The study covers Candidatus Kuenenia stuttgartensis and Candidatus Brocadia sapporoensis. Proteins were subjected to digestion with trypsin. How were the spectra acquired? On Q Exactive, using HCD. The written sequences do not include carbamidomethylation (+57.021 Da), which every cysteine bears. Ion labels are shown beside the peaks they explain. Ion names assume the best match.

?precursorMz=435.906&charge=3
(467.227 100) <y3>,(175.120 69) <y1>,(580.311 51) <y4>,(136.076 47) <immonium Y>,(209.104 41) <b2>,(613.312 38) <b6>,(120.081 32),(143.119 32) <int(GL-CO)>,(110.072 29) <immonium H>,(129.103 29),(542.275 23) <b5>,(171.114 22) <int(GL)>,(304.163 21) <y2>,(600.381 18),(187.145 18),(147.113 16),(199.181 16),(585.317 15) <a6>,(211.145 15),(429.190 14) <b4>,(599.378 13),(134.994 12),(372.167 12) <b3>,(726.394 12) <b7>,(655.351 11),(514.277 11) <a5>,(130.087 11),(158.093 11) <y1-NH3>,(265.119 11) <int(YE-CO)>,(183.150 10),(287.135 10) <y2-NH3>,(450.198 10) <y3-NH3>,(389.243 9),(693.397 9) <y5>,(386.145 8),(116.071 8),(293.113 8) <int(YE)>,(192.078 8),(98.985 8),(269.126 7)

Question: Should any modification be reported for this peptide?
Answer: No modification to report.

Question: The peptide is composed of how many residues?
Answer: 11 residues long.

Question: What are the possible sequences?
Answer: AHYGLALIYER [0.99]

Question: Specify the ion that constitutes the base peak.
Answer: The annotation at m/z 467.227 is y3, which stands for the last 3 residues (YER), charge 1+.